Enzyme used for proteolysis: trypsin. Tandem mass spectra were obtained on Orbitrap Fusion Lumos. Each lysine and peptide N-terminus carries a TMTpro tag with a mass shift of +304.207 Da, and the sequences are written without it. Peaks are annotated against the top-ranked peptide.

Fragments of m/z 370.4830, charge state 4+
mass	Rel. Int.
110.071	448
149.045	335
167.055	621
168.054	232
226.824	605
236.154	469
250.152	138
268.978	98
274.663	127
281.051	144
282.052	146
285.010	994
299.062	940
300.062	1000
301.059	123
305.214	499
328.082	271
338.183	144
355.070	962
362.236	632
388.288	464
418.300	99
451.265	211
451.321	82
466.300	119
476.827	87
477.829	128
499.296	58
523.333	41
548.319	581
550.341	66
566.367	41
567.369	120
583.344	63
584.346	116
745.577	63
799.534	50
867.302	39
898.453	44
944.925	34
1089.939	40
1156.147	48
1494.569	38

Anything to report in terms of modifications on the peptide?
None.

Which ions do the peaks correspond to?
338.183 is y2, 451.265 is y3, 548.319 is y4, 274.663 is y4(2+), 362.236 is b1, 499.296 is b2, 250.152 is b2(2+), 466.300 is b3(2+), 110.071 is immonium H, 305.214 is whole tag

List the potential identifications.
GHKPLYR
Confidence in the match: almost certain, 99%
Also possible: none in contention

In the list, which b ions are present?
b1, b2 and b3.

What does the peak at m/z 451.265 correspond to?
Assignment for m/z 451.265: y3, i.e. the last 3 residues (LYR), charge 1+.